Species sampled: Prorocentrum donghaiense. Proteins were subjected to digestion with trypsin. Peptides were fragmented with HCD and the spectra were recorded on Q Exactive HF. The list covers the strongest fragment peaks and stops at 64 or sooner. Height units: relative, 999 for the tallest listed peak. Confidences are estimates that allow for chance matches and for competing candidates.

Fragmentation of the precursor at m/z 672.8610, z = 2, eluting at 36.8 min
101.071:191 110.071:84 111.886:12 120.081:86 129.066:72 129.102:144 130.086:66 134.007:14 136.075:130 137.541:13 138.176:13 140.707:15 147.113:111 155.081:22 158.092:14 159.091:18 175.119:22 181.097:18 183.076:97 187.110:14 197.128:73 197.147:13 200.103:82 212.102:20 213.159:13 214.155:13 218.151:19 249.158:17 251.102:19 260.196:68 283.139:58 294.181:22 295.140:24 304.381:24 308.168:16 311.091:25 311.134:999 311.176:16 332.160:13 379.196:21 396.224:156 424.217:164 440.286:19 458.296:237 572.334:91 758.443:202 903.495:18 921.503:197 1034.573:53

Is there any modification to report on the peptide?
Yes, it bears cyclisation to pyroglutamate on the N-terminus.

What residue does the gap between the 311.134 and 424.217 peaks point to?
Between the peaks lies a gap of 113.083, matching leucine or isoleucine (L/I), for which the residue mass is 113.084.

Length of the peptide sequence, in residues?
Number of residues: 12.

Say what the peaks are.
- 147.113: y1 +K
- 260.196: y2 +L
- 458.296: y4 +PT
- 572.334: y5 +N
- 758.443: y7 +SV
- 921.503: y8 +Y
- 183.076: b2 +(-17.03)-QA
- 311.134: b3 +Q
- 424.217: b4 +I
- 129.102: y1-H2O
- 130.086: y1-NH3
- 440.286: y4-H2O
- 903.495: y8-H2O
- 155.081: a2
- 283.139: a3
- 396.224: a4
- 200.103: AQ internal
- 212.102: NP internal
- 251.102: YS internal
- 101.071: Q immonium
- 136.075: Y immonium

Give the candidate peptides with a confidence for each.
(-17.03)-QAQIYSVNPTLK
Reliability: firm, 99%

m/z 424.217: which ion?
The ion b4 gives the peak at m/z 424.217; it corresponds to the first 4 residues (QAQI), charge 1+.

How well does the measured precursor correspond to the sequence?
Error in ppm: -0.8 (calculated m/z 672.8615).

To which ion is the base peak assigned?
Peak at m/z 311.134, assigned b3: the first 3 residues (QAQ), charge 1+.